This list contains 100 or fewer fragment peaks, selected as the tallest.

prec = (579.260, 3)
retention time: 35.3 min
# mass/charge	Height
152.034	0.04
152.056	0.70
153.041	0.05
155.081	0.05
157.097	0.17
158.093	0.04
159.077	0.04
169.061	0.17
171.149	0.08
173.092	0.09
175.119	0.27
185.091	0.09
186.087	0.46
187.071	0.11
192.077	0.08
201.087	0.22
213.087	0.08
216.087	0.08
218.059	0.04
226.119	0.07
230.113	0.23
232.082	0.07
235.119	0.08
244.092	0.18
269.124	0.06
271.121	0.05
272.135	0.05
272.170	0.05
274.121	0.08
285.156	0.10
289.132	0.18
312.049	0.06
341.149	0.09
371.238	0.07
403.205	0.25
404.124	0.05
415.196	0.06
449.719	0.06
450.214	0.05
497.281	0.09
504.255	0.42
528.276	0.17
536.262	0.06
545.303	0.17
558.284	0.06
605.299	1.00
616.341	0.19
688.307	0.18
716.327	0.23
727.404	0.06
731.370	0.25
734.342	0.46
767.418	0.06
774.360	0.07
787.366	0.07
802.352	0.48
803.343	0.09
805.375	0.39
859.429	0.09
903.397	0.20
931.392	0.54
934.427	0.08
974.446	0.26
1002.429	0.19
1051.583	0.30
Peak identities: 158.093 is y1-NH3 | 159.077 is internal GE-CO | 169.061 is internal GE-H2O | 173.092 is internal EA-CO | 175.119 is y1 | 187.071 is internal GE | 201.087 is internal EA | 218.059 is internal C(cam)G | 244.092 is internal GGE | 269.124 is b2-NH3 | 272.135 is y2-NH3 | 274.121 is internal LC(cam) | 403.205 is y3 | 404.124 is internal C(cam)GGE | 415.196 is b3 | 504.255 is y4 | 528.276 is b4 | 605.299 is y5 | 688.307 is b5 | 716.327 is y6-H2O | 734.342 is y6 | 774.360 is a7 | 787.366 is y7-H2O | 802.352 is b7 | 805.375 is y7 | 903.397 is a8 | 931.392 is b8 | 934.427 is y8 | 1002.429 is b9
Top hit: ERELC(cam)GGEAETTNNR, secure
Chemical formula: C66H110N24O29S
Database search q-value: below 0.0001
Source protein: Ribonuclease H (rnhA, Q5LNJ2)
Taxon: Ruegeria pomeroyi
Stretches of unproven order: E1-E3
Likely co-fragmented peptide: SPDQDASSPVR (2+), giving 185.091 is b2 | 371.238 is y3 | 545.303 is y5 | 616.341 is y6 | 731.370 is y7 | 859.429 is y8

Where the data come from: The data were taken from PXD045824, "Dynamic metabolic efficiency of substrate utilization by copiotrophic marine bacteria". Species in the dataset: Alteromonas macleodii and Ruegeria pomeroyi DSS-3. Conditions of this sample: strain: DSS-3; material: cells; medium: glucose + acetate. The enzyme used for digestion was trypsin. Run on Orbitrap Fusion.